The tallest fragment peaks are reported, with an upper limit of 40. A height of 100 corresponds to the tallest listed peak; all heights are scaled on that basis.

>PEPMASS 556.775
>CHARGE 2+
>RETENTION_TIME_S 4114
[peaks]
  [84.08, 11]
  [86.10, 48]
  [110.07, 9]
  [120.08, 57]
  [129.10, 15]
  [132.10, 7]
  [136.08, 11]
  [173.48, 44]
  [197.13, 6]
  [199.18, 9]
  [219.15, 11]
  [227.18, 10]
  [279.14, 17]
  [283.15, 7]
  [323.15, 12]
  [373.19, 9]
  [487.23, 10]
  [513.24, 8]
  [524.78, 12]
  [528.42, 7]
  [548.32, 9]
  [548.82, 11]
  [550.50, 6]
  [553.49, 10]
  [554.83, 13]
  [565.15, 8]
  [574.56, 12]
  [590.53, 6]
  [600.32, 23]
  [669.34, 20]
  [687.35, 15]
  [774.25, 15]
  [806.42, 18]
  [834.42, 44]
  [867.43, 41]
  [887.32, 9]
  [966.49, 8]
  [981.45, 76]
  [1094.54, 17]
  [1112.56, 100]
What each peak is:
y1+ +L 132.10
y2+ +M[+15.9949] 279.14
y4+ +SF 513.24
b3+ +RTD 373.19
b4+ +N 487.23
b5+ +I 600.32
b6+ +S 687.35
b7+ +F 834.42
b8+ +M[+15.9949] 981.45
b6-H2O+ 669.34
a7+ 806.42
p-CH4SO++ 524.78
imm. L/I 86.10
imm. F 120.08
Best candidate: RTDNISFM[+15.9949]L
Chance of being right: 99%
Monoisotopic mass: 1111.5332 Da | Explained intensity: 47% | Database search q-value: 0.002 | Neutral mass: 1111.535 Da | Order not fixed by the main ion series: R1-D3

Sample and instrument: The sample under study is from Homo sapiens. Conditions of this sample: run type: fraction series; strain: SK-N-MC expressing HLA-A*02:01; material: cells; health: Ewing sarcoma; treatment: untreated; extract: HLA class I peptides (bb7.2 immunoprecipitation); fraction: 10. Take into account that no protease digestion was applied to these peptides. MS used: Orbitrap Fusion.